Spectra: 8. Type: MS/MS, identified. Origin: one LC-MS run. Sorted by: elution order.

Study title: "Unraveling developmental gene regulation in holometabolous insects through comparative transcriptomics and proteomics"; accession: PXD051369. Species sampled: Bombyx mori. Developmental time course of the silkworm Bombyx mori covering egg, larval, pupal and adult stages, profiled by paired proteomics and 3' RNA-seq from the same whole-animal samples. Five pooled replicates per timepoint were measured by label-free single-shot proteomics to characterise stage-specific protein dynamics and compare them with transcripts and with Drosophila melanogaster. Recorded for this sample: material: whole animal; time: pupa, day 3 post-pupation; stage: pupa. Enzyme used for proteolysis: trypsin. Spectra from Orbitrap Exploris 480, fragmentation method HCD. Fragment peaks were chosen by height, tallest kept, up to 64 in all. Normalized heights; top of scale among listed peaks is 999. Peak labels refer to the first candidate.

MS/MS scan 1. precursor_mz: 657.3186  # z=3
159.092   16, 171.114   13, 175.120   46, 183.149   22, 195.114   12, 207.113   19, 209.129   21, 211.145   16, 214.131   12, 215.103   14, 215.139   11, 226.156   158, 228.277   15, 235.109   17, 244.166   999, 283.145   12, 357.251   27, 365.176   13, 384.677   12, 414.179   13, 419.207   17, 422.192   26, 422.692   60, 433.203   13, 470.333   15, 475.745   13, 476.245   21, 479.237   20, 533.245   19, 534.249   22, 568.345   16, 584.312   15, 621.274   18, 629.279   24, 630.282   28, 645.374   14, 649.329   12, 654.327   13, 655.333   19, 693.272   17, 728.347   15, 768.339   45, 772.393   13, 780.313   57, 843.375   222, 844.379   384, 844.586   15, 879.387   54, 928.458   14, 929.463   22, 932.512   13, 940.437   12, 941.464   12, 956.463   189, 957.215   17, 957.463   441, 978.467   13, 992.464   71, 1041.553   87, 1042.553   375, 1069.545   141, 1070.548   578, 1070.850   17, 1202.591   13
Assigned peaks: y1 +R at 175.120; y4 +GWD at 533.245; y5 +C[Carbamidomethyl] at 693.272; y6 +S at 780.313; y7 +V at 879.387; y8 +I at 992.464; y10 +PI at 1202.591; b2 +FS at 235.109; b7 at 768.339; b7²⁺ at 384.677; b8²⁺ +P at 433.203; b9 +I at 978.467; a2 at 207.113; imm(W) at 159.092
Plausible peptides: {"FSPNHANPIIVSC[Carbamidomethyl]GWDR": 0.90}

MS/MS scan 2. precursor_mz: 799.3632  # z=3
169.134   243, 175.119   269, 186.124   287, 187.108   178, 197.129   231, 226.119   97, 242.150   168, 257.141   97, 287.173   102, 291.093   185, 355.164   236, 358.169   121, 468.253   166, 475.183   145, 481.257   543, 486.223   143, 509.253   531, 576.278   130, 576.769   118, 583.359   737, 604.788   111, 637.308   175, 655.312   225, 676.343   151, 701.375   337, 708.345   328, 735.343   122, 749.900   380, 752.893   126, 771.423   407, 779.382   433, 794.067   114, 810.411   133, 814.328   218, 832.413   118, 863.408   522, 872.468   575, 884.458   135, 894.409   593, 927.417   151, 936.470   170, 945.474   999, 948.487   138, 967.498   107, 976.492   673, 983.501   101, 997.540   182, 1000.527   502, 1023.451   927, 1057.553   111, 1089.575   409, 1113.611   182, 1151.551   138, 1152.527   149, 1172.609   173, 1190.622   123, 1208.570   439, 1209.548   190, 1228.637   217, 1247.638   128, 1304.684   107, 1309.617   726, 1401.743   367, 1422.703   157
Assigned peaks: y6 at 814.328; y7 +I at 927.417; y9 +PQ at 1152.527; y9²⁺ at 576.769; y10 +G at 1209.548; b2 +SV at 187.108; b4 +GN at 358.169; b3-H2O at 226.119
Plausible peptides: {"SVGNPFDDVQQGPQIDEEMYK": 0.90}

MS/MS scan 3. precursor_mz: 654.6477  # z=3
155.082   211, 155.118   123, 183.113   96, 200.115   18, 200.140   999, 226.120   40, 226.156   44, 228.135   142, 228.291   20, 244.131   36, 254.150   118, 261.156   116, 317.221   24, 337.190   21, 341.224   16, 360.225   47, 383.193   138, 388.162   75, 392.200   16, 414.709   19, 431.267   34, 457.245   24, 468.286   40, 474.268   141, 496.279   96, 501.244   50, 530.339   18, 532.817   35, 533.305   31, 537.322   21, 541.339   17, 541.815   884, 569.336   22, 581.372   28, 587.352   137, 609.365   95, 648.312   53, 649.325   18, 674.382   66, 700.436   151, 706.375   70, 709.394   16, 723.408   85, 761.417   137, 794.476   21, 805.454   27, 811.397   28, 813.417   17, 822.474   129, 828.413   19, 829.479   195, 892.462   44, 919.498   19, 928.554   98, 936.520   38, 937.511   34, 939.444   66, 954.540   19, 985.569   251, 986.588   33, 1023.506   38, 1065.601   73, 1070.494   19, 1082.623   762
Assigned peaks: y3 +GLK at 317.221; y4 +N at 431.267; y5 +V at 530.339; y7 +GS at 674.382; y8 +S at 761.417; y9 +M at 892.462; y10 +M at 1023.506; b3 +SYH at 388.162; b4 +I at 501.244; b5 +F at 648.312; b6 +Y at 811.397; b7 +Q at 939.444; b8 +M at 1070.494
Plausible peptides: {"SYHIFYQMMSGSVNGLK": 0.90}
Likely co-fragmented peptide: NIPGVELLNVNK, charge 2, m/z 655.38; its peaks: b2 at 228.135; y2 at 261.156; y3 at 360.225; y4 at 474.268; y5 at 587.352; y6 at 700.436; b7 at 723.408; y7 at 829.479; y8 at 928.554; y9 at 985.569; y10 at 1082.623

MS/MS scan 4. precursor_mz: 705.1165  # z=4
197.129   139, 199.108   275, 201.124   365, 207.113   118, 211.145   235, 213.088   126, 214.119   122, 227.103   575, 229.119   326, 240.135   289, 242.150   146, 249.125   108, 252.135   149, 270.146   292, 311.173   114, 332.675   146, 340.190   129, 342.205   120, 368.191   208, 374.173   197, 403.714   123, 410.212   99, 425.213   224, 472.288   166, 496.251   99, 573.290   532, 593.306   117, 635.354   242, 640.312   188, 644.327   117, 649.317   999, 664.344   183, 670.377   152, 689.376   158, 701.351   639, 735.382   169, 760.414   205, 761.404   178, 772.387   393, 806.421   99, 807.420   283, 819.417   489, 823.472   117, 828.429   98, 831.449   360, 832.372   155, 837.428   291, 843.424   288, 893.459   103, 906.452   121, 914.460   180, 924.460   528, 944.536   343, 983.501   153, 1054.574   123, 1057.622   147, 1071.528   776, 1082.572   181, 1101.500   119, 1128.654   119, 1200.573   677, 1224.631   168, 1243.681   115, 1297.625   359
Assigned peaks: y5 at 573.290; y6 +A at 644.327; y7 +G at 701.351; y8 +A at 772.387; y9 +A at 843.424; y10 +A at 914.460; y14 at 1224.631; y23²⁺ at 924.460; b2 +DL at 229.119; b3 +I at 342.205; b6 +TNI at 670.377; a2 at 201.124; internal GVG at 214.119; internal AAP at 240.135; internal AAPA at 311.173; internal PAAGGA at 425.213
Plausible peptides: {"DLITNIGSGVGAAPAAGGAPAAAAAAGAPAEEK": 0.90}

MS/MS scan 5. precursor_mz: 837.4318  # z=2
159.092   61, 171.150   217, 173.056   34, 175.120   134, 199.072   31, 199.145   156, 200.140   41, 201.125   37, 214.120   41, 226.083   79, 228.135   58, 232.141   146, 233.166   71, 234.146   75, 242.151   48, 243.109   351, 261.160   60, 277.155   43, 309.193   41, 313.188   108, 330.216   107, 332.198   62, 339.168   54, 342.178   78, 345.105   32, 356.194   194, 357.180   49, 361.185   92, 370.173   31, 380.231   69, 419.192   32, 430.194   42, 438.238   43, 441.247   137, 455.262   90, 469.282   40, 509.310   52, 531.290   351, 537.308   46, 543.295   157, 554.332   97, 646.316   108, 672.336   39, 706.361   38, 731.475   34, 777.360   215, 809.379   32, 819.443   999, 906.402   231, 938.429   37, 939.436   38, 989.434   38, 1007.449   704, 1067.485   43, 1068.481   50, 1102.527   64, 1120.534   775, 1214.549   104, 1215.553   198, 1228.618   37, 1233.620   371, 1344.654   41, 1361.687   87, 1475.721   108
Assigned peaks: y1 +R at 175.120; y2 +G at 232.141; y3 +E at 361.185; y5 +GI at 531.290; y6 +D at 646.316; y7 +M at 777.360; y8 +E at 906.402; y9 +T at 1007.449; y10 +L at 1120.534; y11 +L at 1233.620; y12 +Q at 1361.687; y13 +N at 1475.721; b2 +VV at 199.145; b3 +N at 313.188; b4 +Q at 441.247; b5 +L at 554.332; y9-H2O at 989.434; y10-H2O at 1102.527; y12-NH3 at 1344.654; y12-H2O²⁺ at 672.336; b5-NH3 at 537.308; a2 at 171.150; internal DG at 173.056; internal VN at 214.120; internal QL at 242.151; internal NQ at 243.109; internal VNQ at 342.178; internal NQL at 356.194; internal GIEG at 357.180; internal VNQL at 455.262; internal NQLL at 469.282
Plausible peptides: {"VVNQLLTEMDGIEGR": 0.99}

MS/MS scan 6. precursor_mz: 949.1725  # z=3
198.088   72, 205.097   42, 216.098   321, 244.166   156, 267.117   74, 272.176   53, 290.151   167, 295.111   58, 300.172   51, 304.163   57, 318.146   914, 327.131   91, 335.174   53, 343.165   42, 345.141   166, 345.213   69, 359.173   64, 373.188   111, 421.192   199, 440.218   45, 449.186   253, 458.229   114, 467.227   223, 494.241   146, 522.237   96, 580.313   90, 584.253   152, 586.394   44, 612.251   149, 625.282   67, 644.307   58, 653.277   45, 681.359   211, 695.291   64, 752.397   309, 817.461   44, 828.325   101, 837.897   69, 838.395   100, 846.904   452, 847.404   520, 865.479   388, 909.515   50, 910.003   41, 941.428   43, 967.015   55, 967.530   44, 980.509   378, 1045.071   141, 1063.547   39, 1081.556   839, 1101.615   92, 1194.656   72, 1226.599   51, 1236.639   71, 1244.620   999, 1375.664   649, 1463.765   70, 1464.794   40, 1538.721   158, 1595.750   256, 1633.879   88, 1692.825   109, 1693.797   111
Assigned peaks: y2 +PK at 244.166; y3 +T at 345.213; y5 +KL at 586.394; y10 at 1236.639; y12 +NI at 1463.765; y14 +GL at 1633.879; y16²⁺ +AL at 909.515; y17²⁺ +D at 967.015; y19²⁺ +GV at 1045.071; y20²⁺ +L at 1101.615; y21²⁺ +W at 1194.656; b2 +NT at 216.098; b3 +E at 345.141; b4 +L at 458.229; b5 +W at 644.307; y15-NH3²⁺ at 865.479; b2-H2O at 198.088; b3-H2O at 327.131; b4-H2O at 440.218
Plausible peptides: {"NTELWLGVDALGLNIYEKDDKLTPK": 0.99}
Likely co-fragmented peptide: GFPGYMYTDLATIYER, charge 2, m/z 948.95; its peaks: b2 at 205.097; y2 at 304.163; b4 at 359.173; y3 at 467.227; b5 at 522.237; y4 at 580.313; b6 at 653.277; y5 at 681.359; y6 at 752.397; y8 at 980.509; y9 at 1081.556; y10 at 1244.620; y11 at 1375.664; y12 at 1538.721; y13 at 1595.750

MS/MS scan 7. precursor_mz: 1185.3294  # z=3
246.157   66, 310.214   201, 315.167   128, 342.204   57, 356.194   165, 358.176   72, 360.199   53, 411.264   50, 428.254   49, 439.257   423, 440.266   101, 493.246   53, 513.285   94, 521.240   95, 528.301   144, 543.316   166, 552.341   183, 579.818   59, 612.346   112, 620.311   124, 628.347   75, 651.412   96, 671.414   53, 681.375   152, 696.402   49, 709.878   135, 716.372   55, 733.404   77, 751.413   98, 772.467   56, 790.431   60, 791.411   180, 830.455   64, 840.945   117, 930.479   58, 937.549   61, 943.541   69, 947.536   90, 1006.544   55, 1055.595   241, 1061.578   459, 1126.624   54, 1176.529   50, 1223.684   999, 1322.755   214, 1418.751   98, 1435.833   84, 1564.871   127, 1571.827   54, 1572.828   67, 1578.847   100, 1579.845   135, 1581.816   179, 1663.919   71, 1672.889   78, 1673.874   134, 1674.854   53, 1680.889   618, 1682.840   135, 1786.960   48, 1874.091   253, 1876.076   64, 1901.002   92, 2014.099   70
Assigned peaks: y5 at 543.316; y6 +K at 671.414; y7 +T at 772.467; y9 +PW at 1055.595; y9²⁺ at 528.301; y10 +A at 1126.624; y11 +P at 1223.684; y11²⁺ at 612.346; y12 +V at 1322.755; y13 +I at 1435.833; y14 +E at 1564.871; y17 +PLV at 1874.091; y17²⁺ at 937.549; b3 +SQV at 315.167; b4 +I at 428.254; b7 +VSH at 751.413; b9 +PV at 947.536; b10 +N at 1061.578; b11²⁺ +P at 579.818; b12²⁺ +P at 628.347; b13 +Y at 1418.751; b13²⁺ at 709.878; b14 +Y at 1581.816; b14²⁺ at 791.411; b15 +V at 1680.889; b15²⁺ at 840.945; b7-H2O at 733.404; b8-H2O at 830.455; internal VPL at 310.214; internal LVE at 342.204; internal PPY at 358.176; internal PLVE at 439.257; internal PWTK at 513.285; internal PPYY at 521.240; internal PLVEI at 552.341; internal PPYYV at 620.311; internal PLVEIV at 651.412; internal PAPWTK at 681.375
Plausible peptides: {"SQVIVSHPVNPPYYVPLVEIVPAPWTKPEVAK": 0.90}

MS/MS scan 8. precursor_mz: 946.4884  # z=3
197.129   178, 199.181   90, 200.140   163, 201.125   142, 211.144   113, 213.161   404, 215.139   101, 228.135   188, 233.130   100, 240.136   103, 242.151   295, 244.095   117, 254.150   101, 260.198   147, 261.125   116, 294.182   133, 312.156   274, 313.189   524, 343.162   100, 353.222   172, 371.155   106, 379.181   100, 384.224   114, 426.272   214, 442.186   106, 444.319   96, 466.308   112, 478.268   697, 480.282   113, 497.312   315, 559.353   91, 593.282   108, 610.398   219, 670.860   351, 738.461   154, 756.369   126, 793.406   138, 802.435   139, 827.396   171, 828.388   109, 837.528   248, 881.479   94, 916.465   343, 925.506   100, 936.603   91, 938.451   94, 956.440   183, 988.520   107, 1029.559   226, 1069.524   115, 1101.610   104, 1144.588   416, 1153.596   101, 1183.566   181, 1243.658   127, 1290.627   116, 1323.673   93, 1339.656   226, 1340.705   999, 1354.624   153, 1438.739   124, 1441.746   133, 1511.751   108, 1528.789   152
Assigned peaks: y2 +FK at 294.182; y4 +PS at 478.268; y7 +AYD at 827.396; y8 +E at 956.440; y9 +L at 1069.524; y10 +N at 1183.566; y12 +GV at 1339.656; y13 +V at 1438.739; b2 +VI at 213.161; b10 at 925.506; b12 +PM at 1153.596; b5-H2O at 466.308; internal SAPS at 343.162; internal PSAD at 371.155; internal GVNL at 384.224
Plausible peptides: {"VIISAPSADAPMFVVGVNLEAYDPSFK": 0.99}